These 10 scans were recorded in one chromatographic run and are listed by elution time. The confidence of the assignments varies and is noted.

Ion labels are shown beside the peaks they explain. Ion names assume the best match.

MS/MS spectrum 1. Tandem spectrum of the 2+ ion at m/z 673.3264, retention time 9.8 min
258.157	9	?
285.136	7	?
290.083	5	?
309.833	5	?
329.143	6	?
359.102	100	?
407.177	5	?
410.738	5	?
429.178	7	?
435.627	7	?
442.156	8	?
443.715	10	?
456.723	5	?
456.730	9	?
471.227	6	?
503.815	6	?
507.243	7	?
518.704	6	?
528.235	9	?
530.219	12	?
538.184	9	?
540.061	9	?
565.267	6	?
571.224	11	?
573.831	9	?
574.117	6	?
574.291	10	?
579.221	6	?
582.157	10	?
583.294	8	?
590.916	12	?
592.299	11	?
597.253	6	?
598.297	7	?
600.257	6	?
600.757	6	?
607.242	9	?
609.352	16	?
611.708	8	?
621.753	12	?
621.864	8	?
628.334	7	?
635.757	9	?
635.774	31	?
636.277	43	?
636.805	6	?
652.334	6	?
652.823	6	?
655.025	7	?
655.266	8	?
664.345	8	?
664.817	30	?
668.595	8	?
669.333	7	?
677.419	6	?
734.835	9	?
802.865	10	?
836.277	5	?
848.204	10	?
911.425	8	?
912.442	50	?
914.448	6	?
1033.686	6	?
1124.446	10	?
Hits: unassigned

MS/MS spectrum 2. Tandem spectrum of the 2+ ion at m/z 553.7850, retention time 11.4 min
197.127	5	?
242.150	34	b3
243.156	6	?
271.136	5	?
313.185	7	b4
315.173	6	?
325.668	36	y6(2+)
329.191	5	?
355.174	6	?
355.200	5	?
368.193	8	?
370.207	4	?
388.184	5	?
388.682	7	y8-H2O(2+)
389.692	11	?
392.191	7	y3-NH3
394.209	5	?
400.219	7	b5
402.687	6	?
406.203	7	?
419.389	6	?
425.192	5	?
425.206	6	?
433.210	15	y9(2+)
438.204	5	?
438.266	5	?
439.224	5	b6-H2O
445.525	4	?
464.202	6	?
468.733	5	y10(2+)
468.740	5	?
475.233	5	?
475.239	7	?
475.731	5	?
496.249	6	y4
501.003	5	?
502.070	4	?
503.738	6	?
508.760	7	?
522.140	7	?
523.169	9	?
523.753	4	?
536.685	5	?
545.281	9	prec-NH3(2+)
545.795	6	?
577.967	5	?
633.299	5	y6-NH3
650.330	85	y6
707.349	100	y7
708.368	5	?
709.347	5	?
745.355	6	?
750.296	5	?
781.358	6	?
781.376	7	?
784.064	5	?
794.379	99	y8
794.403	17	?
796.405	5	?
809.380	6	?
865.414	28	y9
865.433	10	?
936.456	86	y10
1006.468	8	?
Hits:
  AVAASGPGSSFR 95%
PTMs: none | Residues the ladder does not order: A1-V2, P7-G8, S9-R12

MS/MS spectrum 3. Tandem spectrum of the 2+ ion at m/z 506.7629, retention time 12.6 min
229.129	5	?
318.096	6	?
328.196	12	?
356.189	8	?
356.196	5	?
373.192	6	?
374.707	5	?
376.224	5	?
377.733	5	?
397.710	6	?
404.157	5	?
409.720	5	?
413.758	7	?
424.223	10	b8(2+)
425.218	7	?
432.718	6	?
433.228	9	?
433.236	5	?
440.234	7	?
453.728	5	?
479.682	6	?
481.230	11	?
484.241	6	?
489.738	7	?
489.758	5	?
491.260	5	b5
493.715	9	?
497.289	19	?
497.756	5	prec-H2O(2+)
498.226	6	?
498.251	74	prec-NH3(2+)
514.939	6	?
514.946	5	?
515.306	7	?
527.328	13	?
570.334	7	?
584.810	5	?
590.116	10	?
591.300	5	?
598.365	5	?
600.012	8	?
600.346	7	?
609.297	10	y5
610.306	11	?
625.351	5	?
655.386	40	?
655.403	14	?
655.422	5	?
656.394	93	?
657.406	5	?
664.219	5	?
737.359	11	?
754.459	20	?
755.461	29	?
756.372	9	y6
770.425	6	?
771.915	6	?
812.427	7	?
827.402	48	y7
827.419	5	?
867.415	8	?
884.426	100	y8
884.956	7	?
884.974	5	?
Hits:
  KGAFSREAF 95%
PTMs: none | Residues the ladder does not order: R6-A8

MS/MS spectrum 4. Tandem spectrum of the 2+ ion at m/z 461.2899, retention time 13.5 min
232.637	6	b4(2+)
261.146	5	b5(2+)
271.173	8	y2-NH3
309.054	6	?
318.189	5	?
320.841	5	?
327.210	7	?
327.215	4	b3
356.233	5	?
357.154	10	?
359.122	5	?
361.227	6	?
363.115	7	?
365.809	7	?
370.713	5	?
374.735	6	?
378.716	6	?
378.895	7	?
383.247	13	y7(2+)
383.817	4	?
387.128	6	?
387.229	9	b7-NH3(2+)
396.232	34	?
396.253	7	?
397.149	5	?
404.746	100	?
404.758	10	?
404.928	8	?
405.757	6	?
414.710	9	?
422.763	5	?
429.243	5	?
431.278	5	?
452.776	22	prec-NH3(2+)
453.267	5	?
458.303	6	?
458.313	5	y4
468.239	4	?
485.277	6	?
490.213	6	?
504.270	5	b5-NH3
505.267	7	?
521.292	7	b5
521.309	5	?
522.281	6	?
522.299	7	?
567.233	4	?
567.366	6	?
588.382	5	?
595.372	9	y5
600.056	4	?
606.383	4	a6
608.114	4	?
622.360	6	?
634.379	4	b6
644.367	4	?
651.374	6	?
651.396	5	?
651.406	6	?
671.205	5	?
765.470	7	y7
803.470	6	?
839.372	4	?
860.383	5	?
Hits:
  RGLHGIRL 50%

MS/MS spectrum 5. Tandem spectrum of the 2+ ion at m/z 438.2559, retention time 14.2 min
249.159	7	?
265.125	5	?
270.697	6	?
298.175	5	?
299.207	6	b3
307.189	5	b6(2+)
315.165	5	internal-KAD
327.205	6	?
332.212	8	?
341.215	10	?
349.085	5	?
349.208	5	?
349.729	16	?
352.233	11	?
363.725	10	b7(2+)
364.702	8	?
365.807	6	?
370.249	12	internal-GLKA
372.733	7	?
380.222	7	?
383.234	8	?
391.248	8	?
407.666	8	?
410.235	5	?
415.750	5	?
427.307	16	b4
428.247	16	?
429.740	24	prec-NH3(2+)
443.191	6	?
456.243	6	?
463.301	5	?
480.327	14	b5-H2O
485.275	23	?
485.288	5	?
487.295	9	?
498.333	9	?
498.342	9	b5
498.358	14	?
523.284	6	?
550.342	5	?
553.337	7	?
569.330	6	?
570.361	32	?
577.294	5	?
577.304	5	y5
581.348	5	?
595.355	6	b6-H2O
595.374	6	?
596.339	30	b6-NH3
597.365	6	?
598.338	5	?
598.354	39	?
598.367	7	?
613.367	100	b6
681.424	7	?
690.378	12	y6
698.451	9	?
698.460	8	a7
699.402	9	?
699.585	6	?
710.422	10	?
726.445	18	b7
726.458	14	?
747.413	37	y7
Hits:
  KGLKADLM 98%
PTMs: none | Residues the ladder does not order: none

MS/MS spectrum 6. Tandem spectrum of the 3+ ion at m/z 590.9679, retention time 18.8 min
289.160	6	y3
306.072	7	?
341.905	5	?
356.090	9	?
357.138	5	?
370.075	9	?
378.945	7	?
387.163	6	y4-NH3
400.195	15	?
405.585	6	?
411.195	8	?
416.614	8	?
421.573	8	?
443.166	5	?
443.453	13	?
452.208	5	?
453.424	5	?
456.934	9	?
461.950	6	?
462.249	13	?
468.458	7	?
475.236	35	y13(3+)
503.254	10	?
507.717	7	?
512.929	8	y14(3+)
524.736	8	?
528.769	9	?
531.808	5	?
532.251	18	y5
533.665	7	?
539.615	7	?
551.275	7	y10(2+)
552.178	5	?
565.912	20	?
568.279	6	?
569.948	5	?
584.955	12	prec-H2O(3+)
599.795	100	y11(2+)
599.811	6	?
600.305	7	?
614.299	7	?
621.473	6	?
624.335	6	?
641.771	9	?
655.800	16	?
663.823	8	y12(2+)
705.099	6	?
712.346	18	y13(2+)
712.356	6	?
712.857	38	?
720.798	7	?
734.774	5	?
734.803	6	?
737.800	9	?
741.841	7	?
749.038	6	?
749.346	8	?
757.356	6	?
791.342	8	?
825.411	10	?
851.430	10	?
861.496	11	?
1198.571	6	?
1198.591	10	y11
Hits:
  SFLPQPPQEKSQDGGR 90%
PTMs: none | Residues the ladder does not order: S1-F2, P7-S11, Q12-D13, G14-R16

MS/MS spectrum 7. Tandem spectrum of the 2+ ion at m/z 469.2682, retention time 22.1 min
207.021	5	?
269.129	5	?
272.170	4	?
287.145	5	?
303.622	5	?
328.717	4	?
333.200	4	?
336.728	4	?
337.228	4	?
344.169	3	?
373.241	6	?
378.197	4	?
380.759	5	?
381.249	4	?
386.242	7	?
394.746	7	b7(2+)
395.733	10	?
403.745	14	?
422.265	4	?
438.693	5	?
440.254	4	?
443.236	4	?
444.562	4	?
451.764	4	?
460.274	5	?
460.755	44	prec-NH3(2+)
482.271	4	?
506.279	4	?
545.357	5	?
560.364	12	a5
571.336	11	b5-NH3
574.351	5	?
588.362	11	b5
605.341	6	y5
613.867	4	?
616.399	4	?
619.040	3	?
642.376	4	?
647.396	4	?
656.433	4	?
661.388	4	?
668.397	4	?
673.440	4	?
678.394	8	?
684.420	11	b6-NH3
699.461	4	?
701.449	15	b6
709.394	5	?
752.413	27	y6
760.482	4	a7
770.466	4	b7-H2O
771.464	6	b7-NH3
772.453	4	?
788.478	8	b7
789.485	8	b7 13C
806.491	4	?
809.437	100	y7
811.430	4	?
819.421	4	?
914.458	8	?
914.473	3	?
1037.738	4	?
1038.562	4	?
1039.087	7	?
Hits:
  KGFRVLSM 98%
PTMs: none | Residues the ladder does not order: R4-V5

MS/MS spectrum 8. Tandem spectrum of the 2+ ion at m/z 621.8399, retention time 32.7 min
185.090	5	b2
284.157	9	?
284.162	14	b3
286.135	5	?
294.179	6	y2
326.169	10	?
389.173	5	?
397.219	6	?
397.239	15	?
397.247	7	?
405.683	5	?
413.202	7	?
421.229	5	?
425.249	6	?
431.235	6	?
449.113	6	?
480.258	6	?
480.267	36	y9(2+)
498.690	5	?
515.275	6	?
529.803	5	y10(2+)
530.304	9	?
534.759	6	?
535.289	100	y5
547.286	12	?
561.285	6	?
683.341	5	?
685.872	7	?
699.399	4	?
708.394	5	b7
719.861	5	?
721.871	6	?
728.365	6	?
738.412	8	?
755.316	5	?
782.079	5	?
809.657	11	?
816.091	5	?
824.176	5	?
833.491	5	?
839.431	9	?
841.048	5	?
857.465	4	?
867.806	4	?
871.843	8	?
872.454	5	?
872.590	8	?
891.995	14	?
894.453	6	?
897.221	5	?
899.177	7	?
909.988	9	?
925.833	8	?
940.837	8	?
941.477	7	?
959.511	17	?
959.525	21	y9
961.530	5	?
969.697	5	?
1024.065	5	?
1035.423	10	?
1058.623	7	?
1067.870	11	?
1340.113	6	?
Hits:
  SPVPDLVPGSFK 85%
PTMs: none | Residues the ladder does not order: S1-P2, P4-V7, P8-S10, F11-K12

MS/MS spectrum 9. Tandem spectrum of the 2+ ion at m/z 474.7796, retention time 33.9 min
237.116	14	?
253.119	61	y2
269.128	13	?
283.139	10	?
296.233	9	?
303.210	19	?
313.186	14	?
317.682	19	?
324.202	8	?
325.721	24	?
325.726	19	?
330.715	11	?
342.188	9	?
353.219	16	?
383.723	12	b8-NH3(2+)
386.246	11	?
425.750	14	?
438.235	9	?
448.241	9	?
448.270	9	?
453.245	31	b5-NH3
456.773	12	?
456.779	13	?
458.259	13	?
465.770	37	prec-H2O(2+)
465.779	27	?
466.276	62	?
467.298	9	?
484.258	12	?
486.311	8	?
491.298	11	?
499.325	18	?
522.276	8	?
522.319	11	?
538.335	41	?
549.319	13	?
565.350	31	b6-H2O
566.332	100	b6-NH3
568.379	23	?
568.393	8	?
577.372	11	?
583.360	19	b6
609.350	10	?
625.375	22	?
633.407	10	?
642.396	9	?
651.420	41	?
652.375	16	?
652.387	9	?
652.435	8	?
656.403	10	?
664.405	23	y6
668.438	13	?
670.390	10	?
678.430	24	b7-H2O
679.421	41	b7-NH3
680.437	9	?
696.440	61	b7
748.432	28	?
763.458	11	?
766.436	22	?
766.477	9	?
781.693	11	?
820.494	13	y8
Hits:
  QGVKGLLSF 95%
PTMs: none | Residues the ladder does not order: G2-V3, K4-L6, S8-F9

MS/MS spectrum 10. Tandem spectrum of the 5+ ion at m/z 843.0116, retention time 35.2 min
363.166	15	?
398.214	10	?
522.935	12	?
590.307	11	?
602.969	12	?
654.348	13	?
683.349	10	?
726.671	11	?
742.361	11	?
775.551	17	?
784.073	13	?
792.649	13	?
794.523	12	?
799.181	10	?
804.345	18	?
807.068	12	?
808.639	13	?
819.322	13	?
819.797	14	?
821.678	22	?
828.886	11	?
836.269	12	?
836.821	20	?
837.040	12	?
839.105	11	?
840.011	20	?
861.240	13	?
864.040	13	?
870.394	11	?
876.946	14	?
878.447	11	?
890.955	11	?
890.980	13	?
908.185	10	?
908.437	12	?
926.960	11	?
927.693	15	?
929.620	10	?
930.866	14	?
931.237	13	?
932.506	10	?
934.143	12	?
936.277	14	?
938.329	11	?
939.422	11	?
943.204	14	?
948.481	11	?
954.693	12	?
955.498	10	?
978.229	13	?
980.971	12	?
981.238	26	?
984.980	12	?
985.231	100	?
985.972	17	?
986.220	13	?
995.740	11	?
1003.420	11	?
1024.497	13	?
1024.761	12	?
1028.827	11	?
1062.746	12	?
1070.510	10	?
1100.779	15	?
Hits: no confident match

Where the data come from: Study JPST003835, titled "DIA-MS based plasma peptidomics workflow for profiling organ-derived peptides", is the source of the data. Organism of origin: Mus musculus. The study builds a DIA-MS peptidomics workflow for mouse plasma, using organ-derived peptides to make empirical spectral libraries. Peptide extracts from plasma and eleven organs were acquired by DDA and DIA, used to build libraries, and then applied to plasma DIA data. The peptides under study were measured in the absence of a protease digestion step. Mass spectrometer used: timsTOF HT.